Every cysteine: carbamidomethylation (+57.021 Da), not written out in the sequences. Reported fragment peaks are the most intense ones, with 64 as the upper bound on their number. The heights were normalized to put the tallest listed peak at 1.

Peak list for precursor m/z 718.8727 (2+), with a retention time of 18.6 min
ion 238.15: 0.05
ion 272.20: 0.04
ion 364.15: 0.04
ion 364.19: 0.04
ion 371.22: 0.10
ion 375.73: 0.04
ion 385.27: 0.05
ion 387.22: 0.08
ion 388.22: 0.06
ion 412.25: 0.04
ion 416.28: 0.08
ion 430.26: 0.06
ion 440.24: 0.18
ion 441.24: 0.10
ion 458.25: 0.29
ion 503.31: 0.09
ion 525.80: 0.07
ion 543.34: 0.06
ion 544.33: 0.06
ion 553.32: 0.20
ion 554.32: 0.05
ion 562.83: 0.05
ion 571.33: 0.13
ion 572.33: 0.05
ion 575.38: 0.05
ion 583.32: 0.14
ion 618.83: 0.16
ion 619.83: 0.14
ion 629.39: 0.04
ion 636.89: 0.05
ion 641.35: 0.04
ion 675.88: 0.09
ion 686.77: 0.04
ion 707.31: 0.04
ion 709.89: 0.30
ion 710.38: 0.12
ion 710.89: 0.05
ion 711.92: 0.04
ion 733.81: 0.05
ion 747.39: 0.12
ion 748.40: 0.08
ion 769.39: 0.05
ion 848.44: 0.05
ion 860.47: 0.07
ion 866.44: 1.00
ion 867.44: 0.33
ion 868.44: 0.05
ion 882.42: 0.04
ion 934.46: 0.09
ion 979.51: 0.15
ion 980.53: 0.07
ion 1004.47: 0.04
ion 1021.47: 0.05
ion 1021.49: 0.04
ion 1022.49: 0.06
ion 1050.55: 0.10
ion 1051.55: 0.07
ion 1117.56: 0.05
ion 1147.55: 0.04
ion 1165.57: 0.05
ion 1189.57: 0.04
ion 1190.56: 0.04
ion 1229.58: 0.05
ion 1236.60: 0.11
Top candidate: SLADALPEHSPAKT
Confidence: 99%
Competing matches: none found
Mods: none | Elemental formula: C62H101N17O22 | Calculated mass: 1435.7307 Da | Intensity explained: 67% | Bond coverage: 9 of 13 | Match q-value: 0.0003 | Protein: MAPK-interacting and spindle-stabilizing protein-like (MAPK1IP1L, Q8NDC0) | Residues whose order the peaks leave open: S1-L2, E8-H9, P11-A12, K13-T14
Ion assignments: y8 866.44; y8 M+1 867.44; p-H2O^2 709.89; b5 458.25; b6-H2O 553.32; b5-H2O 440.24; y12^2 618.83; y9 979.51; y11^2 583.32; b6 571.33; y12 1236.60; y10 1050.55; b9 934.46; y5 503.31; y4 416.28; b4 387.22; y10 M+1 1051.55; y10^2 525.80; y9 M+1 980.53; a6 543.34; a5 430.26; b6 M+1 572.33; y8-H2O 848.44; y11 1165.57; b10 1021.47; y7^2 385.27; b3 272.20; y11-H2O 1147.55; b12 1189.57

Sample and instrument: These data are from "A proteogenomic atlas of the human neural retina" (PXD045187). Derived from Homo sapiens. The sample: material: neural retina; clinical group: healthy (no visual impairment). Enzymatic digestion was performed using chymotrypsin. Which instrument? timsTOF Pro 2. Fragments were measured at unit resolution, so match them within 0.5 m/z.